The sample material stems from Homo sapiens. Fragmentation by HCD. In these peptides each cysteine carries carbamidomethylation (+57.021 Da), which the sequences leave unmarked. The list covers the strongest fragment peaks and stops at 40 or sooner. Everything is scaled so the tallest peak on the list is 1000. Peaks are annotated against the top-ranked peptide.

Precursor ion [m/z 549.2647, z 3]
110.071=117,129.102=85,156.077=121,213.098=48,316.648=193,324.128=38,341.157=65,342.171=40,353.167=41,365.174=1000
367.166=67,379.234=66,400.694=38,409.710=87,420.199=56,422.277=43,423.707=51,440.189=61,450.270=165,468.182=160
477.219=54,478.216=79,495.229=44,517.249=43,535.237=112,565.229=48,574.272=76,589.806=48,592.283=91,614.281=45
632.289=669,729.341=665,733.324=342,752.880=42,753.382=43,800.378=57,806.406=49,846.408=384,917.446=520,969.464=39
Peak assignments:
* 156.08 = y_1
* 213.10 = y_2
* 341.16 = y_3
* 478.22 = y_4
* 535.24 = y_5
* 632.29 = y_6
* 316.65 = y_6(2+)
* 729.34 = y_7
* 365.17 = y_7(2+)
* 800.38 = y_8
* 400.69 = y_8(2+)
* 589.81 = y_12(2+)
* 468.18 = b_4
* 565.23 = b_5
* 733.32 = b_7
* 367.17 = b_7(2+)
* 846.41 = b_8
* 423.71 = b_8(2+)
* 917.45 = b_9
* 324.13 = y_3-NH3
* 440.19 = a_4
* 379.23 = int(PPAL)
* 420.20 = int(PGHQ)
* 450.27 = int(PPALA)
* 477.22 = int(PGHQG)
* 517.25 = int(PPGHQ)
* 574.27 = int(PPGHQG)
* 110.07 = immonium H
Ranking:
- N[Deamidated]SQHPPALAPPGHQGH [leaning]
- NSQ[Deamidated]HPPALAPPGHQGH [doubtful]
Species: Homo sapiens